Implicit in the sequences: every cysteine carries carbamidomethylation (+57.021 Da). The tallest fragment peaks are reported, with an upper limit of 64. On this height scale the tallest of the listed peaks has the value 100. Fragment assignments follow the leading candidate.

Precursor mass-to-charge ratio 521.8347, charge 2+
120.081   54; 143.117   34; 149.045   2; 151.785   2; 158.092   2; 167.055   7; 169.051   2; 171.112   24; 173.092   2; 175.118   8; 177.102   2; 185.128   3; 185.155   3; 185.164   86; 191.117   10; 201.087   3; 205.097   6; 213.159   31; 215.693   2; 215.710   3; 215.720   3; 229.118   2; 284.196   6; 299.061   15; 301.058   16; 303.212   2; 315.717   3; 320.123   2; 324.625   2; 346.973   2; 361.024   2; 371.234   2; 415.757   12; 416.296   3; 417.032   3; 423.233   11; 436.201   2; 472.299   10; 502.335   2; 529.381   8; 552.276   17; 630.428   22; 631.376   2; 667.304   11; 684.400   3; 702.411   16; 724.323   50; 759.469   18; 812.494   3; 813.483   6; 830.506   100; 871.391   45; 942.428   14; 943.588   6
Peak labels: y2 = 303.212 | y3 = 416.296 | y4 = 529.381 | y5 = 630.428 | y5++ = 315.717 | y6 = 759.469 | y7 = 830.506 | y7++ = 415.757 | y8 = 943.588 | y8++ = 472.299 | b2 = 213.159 | b3 = 284.196 | y6-H2O++ = 371.234 | y7-H2O = 812.494 | y7-NH3 = 813.483 | a2 = 185.164 | AE-CO internal = 173.092 | IA internal = 185.128 | AE internal = 201.087
Call: VIAETIIRK
Match confidence: confident
Alternative assignments: none in contention
Mods: none | Elemental formula: C47H87N13O13 | Theoretical neutral mass: 1041.6546 Da | Precursor error: +0.2 ppm | Matched intensity: 46% | Neutral mass: 1041.655 Da

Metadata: The sample under study is from Stylophora pistillata. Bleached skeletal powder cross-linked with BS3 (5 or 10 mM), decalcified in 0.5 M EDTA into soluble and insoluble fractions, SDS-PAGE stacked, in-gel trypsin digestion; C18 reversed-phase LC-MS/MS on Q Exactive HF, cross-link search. The sample: material: skeleton (cleaned skeletal powder); treatment: BS3 cross-linking; extract: EDTA-soluble skeletal organic matrix. Enzyme used for proteolysis: trypsin. Instrument: Q Exactive HF.